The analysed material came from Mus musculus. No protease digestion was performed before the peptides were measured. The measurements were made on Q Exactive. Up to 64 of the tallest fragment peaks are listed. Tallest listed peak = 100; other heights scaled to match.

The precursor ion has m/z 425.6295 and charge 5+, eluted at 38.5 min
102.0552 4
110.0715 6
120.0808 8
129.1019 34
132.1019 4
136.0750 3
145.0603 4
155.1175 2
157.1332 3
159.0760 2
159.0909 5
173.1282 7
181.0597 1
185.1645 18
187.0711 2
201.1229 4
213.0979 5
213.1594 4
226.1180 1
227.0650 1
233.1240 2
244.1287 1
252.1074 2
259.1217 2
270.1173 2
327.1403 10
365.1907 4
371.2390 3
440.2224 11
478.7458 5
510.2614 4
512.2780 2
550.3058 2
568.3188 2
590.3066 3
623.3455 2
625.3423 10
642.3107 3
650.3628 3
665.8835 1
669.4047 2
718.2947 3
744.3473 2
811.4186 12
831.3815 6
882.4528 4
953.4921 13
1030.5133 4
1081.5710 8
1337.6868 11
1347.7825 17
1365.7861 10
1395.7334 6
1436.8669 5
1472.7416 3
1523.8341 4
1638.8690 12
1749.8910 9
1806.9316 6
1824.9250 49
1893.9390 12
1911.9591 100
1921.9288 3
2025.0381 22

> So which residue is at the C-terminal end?
Glycine, i.e. G.

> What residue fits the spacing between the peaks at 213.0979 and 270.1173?
The separation is 57.0194, consistent with glycine (G) at residue mass 57.0215.

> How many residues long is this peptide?
The peptide is 21 residues long.

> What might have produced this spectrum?
VLSGEDKSNIKAAWGKIGGHG
Match confidence: secure, 99%

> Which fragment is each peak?
mz,ion
102.06,imm E
110.07,imm H
145.06,SG internal
159.08,GE-28 internal
159.09,imm W
173.13,LS-28 internal
185.16,a2
187.07,GE internal
201.12,LS internal
213.10,y2
213.16,b2
244.13,DK internal
252.11,y3-18
270.12,y3
327.14,y4
365.19,b7^2
440.22,y5
568.32,y6
625.34,y7
811.42,y8
882.45,y9
953.49,y10
1081.57,y11
1395.73,y14
1523.83,y15
1638.87,y16
1749.89,y17-18
1806.93,y18-18
1824.93,y18
1893.94,y19-18
1911.96,y19
2025.04,y20

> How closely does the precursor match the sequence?
Calculated m/z: 425.6297; error: -0.6 ppm.

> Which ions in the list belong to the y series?
y2, y3, y4, y5, y6, y7, y8, y9, y10, y11, y14, y15, y16, y18, y19 and y20.